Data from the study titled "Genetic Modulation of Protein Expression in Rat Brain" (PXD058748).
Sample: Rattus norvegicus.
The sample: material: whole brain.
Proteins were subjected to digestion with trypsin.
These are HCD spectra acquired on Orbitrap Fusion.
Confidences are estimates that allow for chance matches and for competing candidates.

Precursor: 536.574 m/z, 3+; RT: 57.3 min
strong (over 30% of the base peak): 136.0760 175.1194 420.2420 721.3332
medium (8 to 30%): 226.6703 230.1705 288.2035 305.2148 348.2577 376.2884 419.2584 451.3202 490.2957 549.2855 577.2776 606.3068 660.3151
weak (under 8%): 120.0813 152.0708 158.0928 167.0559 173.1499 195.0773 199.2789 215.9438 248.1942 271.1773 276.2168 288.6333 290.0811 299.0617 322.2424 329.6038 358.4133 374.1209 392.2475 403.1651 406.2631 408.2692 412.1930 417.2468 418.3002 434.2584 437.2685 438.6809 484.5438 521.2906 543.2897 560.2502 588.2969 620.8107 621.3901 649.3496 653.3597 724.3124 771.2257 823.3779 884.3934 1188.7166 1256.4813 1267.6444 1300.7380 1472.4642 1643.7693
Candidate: (+304.21)-DEGDYM(+15.99)C(+57.02)ELR (confidence 0.99)
Elemental formula: C59[13C]7H103N15[15N]2O25S2
Share of listed intensity explained: 67%
Cleavages seen: 9 of 9
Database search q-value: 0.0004
Observed mass: 1606.700 Da
Explained peaks: 175.12 (y1), 288.20 (y2), 417.25 (y3), 577.28 (y4), 724.31 (y5), 420.24 (b1), 549.29 (b2), 606.31 (b3), 721.33 (b4), 884.39 (b5), 158.09 (y1-17), 271.18 (y2-17), 560.25 (y4-17), 660.32 (y5-64), 823.38 (y6-64), 588.30 (b3-18), 392.25 (a1), 521.29 (a2), 290.08 (int(C(+57.02)E)), 403.17 (int(C(+57.02)EL)), 136.08 (immonium Y), 305.21 (intact tag)